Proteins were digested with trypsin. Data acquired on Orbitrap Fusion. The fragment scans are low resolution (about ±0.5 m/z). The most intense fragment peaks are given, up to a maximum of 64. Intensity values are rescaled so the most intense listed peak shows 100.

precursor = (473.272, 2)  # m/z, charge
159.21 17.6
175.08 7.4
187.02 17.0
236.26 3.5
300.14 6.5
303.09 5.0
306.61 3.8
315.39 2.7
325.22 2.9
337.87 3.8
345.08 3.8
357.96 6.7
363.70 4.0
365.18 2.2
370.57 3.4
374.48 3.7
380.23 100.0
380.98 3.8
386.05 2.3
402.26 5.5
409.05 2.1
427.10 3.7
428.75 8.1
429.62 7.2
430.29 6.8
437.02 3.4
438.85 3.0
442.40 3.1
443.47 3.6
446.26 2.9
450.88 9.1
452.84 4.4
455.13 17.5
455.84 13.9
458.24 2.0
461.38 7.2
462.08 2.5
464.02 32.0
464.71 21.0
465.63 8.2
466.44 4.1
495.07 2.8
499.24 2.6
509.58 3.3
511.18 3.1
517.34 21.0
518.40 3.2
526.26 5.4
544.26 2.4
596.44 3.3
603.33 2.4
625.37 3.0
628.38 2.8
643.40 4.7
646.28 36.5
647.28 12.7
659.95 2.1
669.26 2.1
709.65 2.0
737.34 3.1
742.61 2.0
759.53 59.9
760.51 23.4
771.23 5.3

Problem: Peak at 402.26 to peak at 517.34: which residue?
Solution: The step is 115.08; aspartate (D) has residue mass 115.03 and matches it.

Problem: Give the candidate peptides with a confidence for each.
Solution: SVLEDVKR - confident

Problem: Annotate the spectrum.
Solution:
a2: 159.21
y1: 175.08
b2: 187.02
b3: 300.14
y2: 303.09
y6++: 380.23
y3: 402.26
precursor-H2O++: 464.02
y4-H2O: 499.24
y4: 517.34
y4 13C: 518.40
b5-H2O: 526.26
b5: 544.26
b6-H2O: 625.37
y5-H2O: 628.38
b6: 643.40
y5: 646.28
y5 13C: 647.28
y6: 759.53
y6 13C: 760.51

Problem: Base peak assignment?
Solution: m/z 380.23 is due to y6++, that is, the last 6 residues (LEDVKR), charge 2+.

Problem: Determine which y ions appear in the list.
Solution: y1, y2, y3, y4, y5 and y6.